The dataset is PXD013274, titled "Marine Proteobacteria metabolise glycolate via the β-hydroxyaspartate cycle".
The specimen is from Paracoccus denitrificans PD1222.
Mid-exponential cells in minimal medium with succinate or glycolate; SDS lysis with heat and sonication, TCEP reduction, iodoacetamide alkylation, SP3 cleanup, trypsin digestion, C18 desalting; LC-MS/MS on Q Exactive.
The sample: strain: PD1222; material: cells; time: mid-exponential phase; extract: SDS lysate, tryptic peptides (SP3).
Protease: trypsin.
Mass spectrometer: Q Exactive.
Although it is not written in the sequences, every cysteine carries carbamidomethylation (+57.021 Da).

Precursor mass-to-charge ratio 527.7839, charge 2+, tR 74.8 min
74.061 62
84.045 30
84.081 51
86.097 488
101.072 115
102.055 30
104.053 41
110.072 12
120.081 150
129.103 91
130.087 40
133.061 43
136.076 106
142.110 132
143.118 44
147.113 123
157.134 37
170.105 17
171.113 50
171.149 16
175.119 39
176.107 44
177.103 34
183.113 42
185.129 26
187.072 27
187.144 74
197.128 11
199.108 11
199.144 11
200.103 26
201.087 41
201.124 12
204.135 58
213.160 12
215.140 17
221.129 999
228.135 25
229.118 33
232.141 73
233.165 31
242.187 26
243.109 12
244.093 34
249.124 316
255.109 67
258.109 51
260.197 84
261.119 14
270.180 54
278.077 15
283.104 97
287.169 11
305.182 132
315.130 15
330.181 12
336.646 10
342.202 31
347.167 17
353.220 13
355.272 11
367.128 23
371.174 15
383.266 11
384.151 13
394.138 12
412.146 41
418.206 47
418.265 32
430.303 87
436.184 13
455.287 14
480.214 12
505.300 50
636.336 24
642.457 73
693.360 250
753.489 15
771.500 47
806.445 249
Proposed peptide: TFLGMSLTGK
Probability: 0.99
Runners-up: none found
Modified residues: none; Monoisotopic mass: 1053.5529 Da; Error: +0.4 ppm; Backbone bonds with an ion: 8 of 9; From protein: 4-aminobutyrate aminotransferase apoenzyme (Pden_2338, A1B4I5); Location: 139-148; Residues whose order the peaks leave open: T1-F2
Ions assigned: 147.113: y1, 204.135: y2, 305.182: y3, 418.265: y4, 505.300: y5, 636.336: y6, 693.360: y7, 806.445: y8, 249.124: b2, 129.103: y1-H2O, 130.087: y1-NH3, 287.169: y3-H2O, 74.061: a1, 221.129: a2, 143.118: internal LG-CO, 171.113: internal LG, 183.113: internal SL-H2O, 187.144: internal LT-CO, 197.128: internal LT-H2O, 201.124: internal SL, 215.140: internal LT, 84.081: Imm-K-NH3, 86.097: Imm-L/I, 104.053: Imm-M, 120.081: Imm-F